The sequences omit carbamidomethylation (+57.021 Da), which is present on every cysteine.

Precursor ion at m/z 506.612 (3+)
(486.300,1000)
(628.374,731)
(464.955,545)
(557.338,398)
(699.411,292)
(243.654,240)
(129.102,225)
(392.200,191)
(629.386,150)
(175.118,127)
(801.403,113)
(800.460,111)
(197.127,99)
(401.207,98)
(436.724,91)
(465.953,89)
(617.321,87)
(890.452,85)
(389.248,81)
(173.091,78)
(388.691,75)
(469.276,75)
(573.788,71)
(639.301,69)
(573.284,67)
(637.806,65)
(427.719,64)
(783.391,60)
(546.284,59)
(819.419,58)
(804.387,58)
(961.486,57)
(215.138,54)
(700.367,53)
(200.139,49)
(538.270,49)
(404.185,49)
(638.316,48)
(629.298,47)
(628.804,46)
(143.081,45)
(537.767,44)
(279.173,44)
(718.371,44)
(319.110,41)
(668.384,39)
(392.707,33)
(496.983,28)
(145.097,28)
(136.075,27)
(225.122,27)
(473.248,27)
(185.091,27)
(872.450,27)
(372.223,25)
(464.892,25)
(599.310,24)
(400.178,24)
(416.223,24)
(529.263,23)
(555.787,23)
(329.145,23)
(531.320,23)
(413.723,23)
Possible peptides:
  AKATSSATTAAAPTLR, probability 98%
Mods: none | Elemental formula: C63H112N20O23 | Calculated monoisotopic mass: 1516.8209 Da | Matched intensity: 64% | From protein: Uncharacterized protein C19orf47 (C19orf47, Q8N9M1) | Organism: Homo sapiens | Order not fixed by the main ion series: A1-K2, A3-T4, T14-L15
Peak identities:
mz,ion
486.300,y4
628.374,y6
557.338,y5
699.411,y7
243.654,y4(2+)
175.118,y1
801.403,b9-H2O
800.460,y8
197.127,internal-TL-H2O
401.207,b9-H2O(2+)
436.724,b10-H2O(2+)
617.321,b7
890.452,b10
389.248,y3
173.091,internal-AT
469.276,y4-NH3
546.284,b6
819.419,b9
961.486,b11
215.138,internal-TL
700.367,b8-H2O
200.139,b2
143.081,internal-AA
279.173,y5(2+)
718.371,b8
145.097,internal-AT-CO
872.450,b10-H2O
372.223,b4
599.310,b7-H2O
529.263,b6-NH3

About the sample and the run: Taxonomy: Homo sapiens. The sample was digested using trypsin. How were the ions fragmented? By HCD.